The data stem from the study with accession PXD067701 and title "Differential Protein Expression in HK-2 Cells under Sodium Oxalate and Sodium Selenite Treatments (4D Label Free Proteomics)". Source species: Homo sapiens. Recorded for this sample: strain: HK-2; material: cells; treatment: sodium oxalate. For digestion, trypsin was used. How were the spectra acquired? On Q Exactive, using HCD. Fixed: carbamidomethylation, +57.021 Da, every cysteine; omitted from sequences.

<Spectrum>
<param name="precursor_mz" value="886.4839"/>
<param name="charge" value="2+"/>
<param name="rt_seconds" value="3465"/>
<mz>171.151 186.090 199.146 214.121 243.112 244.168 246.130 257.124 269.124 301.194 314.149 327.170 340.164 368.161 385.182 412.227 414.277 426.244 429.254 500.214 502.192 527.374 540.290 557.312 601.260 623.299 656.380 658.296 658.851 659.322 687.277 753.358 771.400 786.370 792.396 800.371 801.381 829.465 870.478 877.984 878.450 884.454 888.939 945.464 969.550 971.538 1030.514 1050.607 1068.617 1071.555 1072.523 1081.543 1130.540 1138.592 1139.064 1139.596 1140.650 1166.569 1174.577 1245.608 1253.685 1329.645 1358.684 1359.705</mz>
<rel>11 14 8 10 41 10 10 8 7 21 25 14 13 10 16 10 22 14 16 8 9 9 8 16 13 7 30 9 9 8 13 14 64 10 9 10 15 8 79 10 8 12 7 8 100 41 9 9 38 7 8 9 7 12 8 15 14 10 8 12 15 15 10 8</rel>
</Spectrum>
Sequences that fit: unknown
Precursor neutral mass: 1770.953 Da